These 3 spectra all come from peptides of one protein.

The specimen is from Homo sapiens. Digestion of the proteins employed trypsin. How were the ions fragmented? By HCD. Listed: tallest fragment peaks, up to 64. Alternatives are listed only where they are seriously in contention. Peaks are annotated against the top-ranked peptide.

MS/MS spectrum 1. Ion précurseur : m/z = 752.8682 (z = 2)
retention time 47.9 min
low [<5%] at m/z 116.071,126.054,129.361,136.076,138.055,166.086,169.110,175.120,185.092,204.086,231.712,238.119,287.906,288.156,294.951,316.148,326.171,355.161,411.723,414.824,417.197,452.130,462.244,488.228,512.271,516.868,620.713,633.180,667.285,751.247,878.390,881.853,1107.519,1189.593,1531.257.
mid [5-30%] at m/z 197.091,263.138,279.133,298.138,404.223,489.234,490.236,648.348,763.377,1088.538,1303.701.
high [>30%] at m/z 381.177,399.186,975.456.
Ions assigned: 175.120 is y1 +R, 404.223 is y3 +TQ, 648.348 is y5 +MI, 763.377 is y6 +D, 878.390 is y7 +D, 975.456 is y8 +P, 488.228 is y8^2, 1088.538 is y9 +L, 1189.593 is y10 +T, 316.148 is b3 +[Acetyl]-TAT, 417.197 is b4 +T, 197.091 is b2-18, 298.138 is b3-18, 399.186 is b4-18, 512.271 is b5-18, 116.071 is a1, 288.156 is a3, 326.171 is int(LPD)
Best candidate: [Acetyl]-TATTLPDDMITQR 99%

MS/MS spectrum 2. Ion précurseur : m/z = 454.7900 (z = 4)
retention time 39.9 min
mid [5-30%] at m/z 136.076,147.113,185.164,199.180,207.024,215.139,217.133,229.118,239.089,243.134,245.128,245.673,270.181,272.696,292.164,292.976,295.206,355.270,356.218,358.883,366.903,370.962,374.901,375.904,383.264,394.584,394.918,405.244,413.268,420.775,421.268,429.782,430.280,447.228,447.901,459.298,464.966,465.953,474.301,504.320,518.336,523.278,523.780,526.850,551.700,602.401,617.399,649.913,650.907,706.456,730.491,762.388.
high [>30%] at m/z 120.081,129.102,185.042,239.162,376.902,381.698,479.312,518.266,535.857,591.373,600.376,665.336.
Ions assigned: 147.113 is y1 +K, 474.301 is y4 +KQA, 602.401 is y5 +K, 730.491 is y6 +K, 429.782 is y7^2 +Q, 479.312 is y8^2 +V, 535.857 is y9^2 +L, 600.376 is y10^2 +E, 649.913 is y11^2 +V, 706.456 is y12^2 +L, 551.700 is y14^3 +KL, 292.164 is b2 +YK, 405.244 is b3 +L, 518.336 is b4 +L, 617.399 is b5 +V, 129.102 is y1-18, 591.373 is y10-18^2, 421.268 is b7-18^2, 355.270 is int(KLL), 136.076 is Imm-Y
Best candidate: YKLLVELVQKKKQAK 99%

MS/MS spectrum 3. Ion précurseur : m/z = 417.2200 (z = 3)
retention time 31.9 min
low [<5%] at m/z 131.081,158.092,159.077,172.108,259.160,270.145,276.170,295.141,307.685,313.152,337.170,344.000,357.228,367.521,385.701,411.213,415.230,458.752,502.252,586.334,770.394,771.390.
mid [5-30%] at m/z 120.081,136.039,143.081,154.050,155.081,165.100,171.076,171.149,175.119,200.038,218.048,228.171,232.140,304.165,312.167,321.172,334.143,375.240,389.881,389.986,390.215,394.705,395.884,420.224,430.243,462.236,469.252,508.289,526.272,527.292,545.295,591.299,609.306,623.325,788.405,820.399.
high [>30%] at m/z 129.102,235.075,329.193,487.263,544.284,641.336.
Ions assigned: 175.119 is y1 +R, 232.140 is y2 +G, 329.193 is y3 +P, 165.100 is y3^2, 430.243 is y4 +T, 487.263 is y5 +G, 544.284 is y6 +G, 641.336 is y7 +P, 321.172 is y7^2, 788.405 is y8 +F, 394.705 is y8^2, 458.752 is y9^2 +K, 508.289 is y10^2 +V, 235.075 is b2 +SM[Oxidation], 334.143 is b3 +V, 462.236 is b4 +K, 609.306 is b5 +F, 820.399 is b8 +PGG, 158.092 is y1-17, 312.167 is y3-17, 469.252 is y5-18, 526.272 is y6-18, 623.325 is y7-18, 770.394 is y8-18, 385.701 is y8-18^2, 171.076 is b2-64, 270.145 is b3-64, 591.299 is b5-18, 395.884 is precursor-64^3, 411.213 is precursor-18^3, 131.081 is int(GT-28), 155.081 is int(PG), 159.077 is int(GT), 228.171 is int(VK), 276.170 is int(KF), 313.152 is int(PGGT), 375.240 is int(VKF), 120.081 is Imm-F
Best candidate: SM[Oxidation]VKFPGGTPGR 90%

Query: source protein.
DnaJ homolog subfamily C member 1 (DNAJC1, Q96KC8).

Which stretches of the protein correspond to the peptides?
SMVKFPGGTPGR (341-352), TATTLPDDMITQR (402-414), YKLLVELVQKKKQAK (539-553).

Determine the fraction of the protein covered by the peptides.
40 of 554 amino acid residues (7%).